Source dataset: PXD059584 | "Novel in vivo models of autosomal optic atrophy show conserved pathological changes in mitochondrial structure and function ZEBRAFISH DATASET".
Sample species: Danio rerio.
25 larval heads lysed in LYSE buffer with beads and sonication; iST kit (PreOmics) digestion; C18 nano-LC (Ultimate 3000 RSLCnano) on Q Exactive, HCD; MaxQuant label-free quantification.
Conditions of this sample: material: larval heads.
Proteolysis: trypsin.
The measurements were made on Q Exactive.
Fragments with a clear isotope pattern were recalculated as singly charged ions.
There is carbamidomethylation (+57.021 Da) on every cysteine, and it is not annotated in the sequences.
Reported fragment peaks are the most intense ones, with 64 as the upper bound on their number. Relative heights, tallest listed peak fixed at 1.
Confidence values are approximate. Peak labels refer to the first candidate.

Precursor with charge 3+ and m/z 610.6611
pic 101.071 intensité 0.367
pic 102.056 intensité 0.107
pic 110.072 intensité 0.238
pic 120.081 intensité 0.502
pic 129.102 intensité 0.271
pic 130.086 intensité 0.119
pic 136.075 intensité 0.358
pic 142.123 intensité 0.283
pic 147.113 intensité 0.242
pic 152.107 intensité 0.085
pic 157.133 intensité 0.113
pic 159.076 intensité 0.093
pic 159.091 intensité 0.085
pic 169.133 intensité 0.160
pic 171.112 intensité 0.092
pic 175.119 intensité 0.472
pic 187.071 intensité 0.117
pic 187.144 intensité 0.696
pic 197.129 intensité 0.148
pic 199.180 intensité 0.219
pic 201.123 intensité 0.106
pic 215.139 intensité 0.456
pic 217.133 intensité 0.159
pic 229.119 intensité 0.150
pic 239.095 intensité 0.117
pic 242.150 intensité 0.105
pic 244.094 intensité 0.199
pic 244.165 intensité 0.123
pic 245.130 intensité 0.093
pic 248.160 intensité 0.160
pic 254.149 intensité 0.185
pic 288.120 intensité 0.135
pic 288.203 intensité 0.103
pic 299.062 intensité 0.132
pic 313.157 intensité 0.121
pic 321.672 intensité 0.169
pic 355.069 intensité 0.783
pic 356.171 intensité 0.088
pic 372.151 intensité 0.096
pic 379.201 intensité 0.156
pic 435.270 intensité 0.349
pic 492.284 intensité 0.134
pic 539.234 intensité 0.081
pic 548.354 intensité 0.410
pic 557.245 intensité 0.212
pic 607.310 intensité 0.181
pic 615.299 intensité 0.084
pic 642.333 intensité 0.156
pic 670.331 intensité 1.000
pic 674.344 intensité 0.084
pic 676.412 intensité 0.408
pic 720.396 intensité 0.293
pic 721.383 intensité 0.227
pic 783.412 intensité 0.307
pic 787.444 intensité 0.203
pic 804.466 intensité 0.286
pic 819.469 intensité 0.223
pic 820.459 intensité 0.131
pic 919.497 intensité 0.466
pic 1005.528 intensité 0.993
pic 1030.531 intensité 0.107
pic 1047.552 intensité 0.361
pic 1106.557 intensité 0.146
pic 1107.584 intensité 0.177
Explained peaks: imm Q (101.071); imm H (110.072); imm F (120.081); y1 (175.119); y2 (288.203); b3 (356.171); int. QDQ (372.151); y3 (435.270); b5-H2O (539.234); y4 (548.354); b5 (557.245); a6 (642.333); b6 (670.331); y5 (676.412); b7 (783.412); y6-NH3 (787.444); y6 (804.466); y7 (919.497); y8-NH3 (1030.531); y8 (1047.552)
Possible identities: {"AFHSNLIQDQQLFIR": 0.99}
Formula: C83H128N24O23
Precursor error: +1.7 ppm
Share of listed intensity explained: 40%
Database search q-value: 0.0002
Protein: Wiskott-Aldrich syndrome protein family member (wasf2, A0A8M1P4I3)
Location: 100-114
Stretches of unproven order: A1-H3, S4-N5